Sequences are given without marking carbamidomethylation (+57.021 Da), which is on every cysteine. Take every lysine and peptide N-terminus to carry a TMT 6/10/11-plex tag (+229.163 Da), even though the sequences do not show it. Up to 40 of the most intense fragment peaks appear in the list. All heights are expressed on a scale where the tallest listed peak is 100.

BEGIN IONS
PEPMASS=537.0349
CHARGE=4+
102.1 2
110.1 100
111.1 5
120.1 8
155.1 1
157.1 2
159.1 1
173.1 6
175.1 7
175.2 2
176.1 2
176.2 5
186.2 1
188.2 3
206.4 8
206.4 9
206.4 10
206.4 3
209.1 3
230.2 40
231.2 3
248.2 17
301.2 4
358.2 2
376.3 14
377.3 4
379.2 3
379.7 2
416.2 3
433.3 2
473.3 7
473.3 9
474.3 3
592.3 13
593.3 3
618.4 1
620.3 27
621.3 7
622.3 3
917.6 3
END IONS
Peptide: no reliable match
Measured neutral mass: 2144.110 Da

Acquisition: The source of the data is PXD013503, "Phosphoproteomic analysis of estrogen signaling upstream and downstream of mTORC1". Sample source (organism): Homo sapiens. Conditions of this sample: strain: MCF-7; material: cells; mixed conditions: estrogen; estrogen plus rapamycin. Mass spectrometer used: Q Exactive. Fragment tolerance: 0.5 m/z.